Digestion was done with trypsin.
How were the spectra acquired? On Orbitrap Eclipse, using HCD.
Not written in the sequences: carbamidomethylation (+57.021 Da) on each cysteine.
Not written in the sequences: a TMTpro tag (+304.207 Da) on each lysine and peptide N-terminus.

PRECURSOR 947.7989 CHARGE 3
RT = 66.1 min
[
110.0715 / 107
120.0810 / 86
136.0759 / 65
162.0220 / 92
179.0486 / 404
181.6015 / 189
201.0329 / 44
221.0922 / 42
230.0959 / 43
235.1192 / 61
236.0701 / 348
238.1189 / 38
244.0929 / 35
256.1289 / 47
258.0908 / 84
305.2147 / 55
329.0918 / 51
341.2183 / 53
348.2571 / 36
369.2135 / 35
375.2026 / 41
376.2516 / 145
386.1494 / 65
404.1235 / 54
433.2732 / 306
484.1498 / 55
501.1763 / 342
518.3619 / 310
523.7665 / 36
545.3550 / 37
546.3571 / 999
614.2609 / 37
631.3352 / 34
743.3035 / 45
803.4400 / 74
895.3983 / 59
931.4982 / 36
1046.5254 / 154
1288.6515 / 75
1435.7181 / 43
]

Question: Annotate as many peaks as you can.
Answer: y1 at 179.0486 | y2 at 236.0701 | y9 at 895.3983 | b1 at 376.2516 | b2 at 433.2732 | b3 at 546.3571 | b5 at 803.4400 | b6 at 931.4982 | b7 at 1046.5254 | b9 at 1288.6515 | b10 at 1435.7181 | a1 at 348.2571 | a3 at 518.3619 | YG internal at 221.0922 | PC-CO internal at 230.0959 | HP internal at 235.1192 | PTG-H2O internal at 238.1189 | QD internal at 244.0929 | PTG internal at 256.1289 | PC internal at 258.0908 | PTGI internal at 369.2135 | FVQ internal at 375.2026 | PCQ internal at 386.1494 | CQD internal at 404.1235 | PCQD internal at 501.1763 | PCQDL internal at 614.2609 | PCQDLE internal at 743.3035 | H immonium at 110.0715 | F immonium at 120.0810 | Y immonium at 136.0759 | intact tag at 305.2147

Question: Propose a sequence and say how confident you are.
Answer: AGLPCQDLEFVQFHPTGIYGAGC
How sure: secure
Next best: nothing close

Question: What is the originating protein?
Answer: Succinate dehydrogenase [ubiquinone] flavoprotein subunit, mitochondrial (Sdha, Q8K2B3), residues 283 to 305.

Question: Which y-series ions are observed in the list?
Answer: y1, y2 and y9.